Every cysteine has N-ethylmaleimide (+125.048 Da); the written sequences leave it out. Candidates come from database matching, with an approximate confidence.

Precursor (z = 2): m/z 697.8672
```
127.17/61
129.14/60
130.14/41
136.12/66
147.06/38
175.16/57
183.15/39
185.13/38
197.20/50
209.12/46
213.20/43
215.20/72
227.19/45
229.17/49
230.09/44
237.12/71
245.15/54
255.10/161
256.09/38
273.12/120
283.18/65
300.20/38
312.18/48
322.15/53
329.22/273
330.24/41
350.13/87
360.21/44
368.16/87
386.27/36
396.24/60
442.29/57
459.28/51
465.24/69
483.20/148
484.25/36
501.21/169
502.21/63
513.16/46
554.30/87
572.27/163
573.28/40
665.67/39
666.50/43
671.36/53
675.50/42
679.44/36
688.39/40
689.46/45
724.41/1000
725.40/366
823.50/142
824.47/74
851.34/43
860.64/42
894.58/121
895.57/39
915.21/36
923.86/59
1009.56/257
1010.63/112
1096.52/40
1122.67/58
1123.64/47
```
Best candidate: (ac)-ETIDAVPNAIPGR (0.75)
Precursor neutral mass: 1393.720 Da
Assignments: 175.16 (y1) | 215.20 (y2-17) | 245.15 (a2) | 255.10 (b2-18) | 273.12 (b2) | 312.18 (y3-17) | 329.22 (y3) | 368.16 (b3-18) | 386.27 (b3) | 442.29 (y4) | 483.20 (b4-18) | 501.21 (b4) | 502.21 (b4 13C) | 554.30 (b5-18) | 572.27 (b5) | 573.28 (b5 13C) | 671.36 (b6) | 724.41 (y7) | 725.40 (y7 13C) | 823.50 (y8) | 824.47 (y8 13C) | 894.58 (y9) | 895.57 (y9 13C) | 1009.56 (y10) | 1010.63 (y10 13C) | 1122.67 (y11) | 1123.64 (y11 13C)

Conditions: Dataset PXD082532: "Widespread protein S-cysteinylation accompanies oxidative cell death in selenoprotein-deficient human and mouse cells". The study's record names Homo sapiens and Mus musculus. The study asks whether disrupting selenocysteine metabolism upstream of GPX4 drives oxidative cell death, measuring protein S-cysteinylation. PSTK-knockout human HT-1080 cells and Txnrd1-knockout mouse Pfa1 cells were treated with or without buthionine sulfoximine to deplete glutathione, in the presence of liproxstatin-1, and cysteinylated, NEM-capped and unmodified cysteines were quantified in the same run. Sample details: extract: in-gel tryptic digest. The protease used was trypsin. Instrument = Orbitrap Fusion Lumos; fragmentation = HCD. Fragment tolerance: 0.5 m/z.